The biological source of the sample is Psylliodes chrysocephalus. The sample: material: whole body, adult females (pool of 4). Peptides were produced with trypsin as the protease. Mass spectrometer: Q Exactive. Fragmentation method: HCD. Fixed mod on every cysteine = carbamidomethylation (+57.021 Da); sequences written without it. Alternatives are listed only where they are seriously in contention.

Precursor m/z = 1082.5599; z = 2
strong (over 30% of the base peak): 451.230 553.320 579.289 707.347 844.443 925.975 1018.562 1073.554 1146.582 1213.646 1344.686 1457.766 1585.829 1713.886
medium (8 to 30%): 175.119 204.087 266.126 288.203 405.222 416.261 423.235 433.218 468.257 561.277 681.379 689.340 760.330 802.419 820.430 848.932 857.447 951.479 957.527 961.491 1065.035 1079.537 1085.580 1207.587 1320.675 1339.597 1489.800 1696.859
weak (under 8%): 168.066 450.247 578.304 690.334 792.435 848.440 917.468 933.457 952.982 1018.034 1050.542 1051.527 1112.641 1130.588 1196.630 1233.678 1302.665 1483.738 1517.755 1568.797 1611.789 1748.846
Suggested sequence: ELAHQQIMQQIYQHQLR
Probability: 99%
Share of listed intensity explained: 79% | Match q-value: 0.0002 | Protein match: Uncharacterized protein (PSYICH_LOCUS1702, A0A9P0CBI3) | Residues the ladder does not order: none
Fragment assignments: 175.119 y1+; 288.203 y2+; 416.261 y3+; 553.320 y4+; 681.379 y5+; 844.443 y6+; 957.527 y7+; 1085.580 y8+; 1213.646 y9+; 1344.686 y10+; 1457.766 y11+; 1585.829 y12+; 1713.886 y13+; 857.447 y13++; 925.975 y14++; 961.491 y15++; 1018.034 y16++; 451.230 b4+; 579.289 b5+; 707.347 b6+; 820.430 b7+; 951.479 b8+; 1079.537 b9+; 1207.587 b10+; 1320.675 b11+; 1483.738 b12+; 1611.789 b13+; 1748.846 b14+; 1568.797 y12-NH3+; 1696.859 y13-NH3+; 848.932 y13-NH3++; 917.468 y14-NH3++; 952.982 y15-NH3++; 433.218 b4-H2O+; 561.277 b5-H2O+; 689.340 b6-H2O+; 802.419 b7-H2O+; 933.457 b8-H2O+; 1302.665 b11-H2O+; 423.235 a4+; 792.435 a7+; 1073.554 precursor-H2O++; 266.126 int(HQ); 450.247 int(LAHQ)